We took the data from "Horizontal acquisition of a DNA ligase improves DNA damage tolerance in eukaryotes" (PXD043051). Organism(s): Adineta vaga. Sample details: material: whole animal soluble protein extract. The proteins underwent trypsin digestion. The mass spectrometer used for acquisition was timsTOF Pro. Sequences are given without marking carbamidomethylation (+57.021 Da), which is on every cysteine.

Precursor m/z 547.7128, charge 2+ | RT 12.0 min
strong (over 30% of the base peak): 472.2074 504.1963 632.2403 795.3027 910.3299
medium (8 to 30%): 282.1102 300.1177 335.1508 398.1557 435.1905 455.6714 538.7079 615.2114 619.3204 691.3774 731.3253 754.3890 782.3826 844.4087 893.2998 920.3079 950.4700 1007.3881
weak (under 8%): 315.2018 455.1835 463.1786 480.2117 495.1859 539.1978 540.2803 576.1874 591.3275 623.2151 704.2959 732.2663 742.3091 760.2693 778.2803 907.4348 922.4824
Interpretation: SPDYCHCR
Reliability: very strong, 99%
Residues the ladder does not order: none
Identified fragments: b3-H2O at 282.1102, b3 at 300.1177, y2 at 335.1508, y5^2+ at 398.1557, a4 at 435.1905, y3-NH3 at 455.1835, y6^2+ at 455.6714, b4 at 463.1786, y3 at 472.2074, y7-H2O^2+ at 495.1859, y7^2+ at 504.1963, p-H2O^2+ at 538.7079, p-NH3^2+ at 539.1978, internal-DYCH at 576.1874, y4-NH3 at 615.2114, b5 at 623.2151, y4 at 632.2403, b6 at 760.2693, y5-NH3 at 778.2803, y5 at 795.3027, y6-NH3 at 893.2998, y6 at 910.3299, b7 at 920.3079, y7 at 1007.3881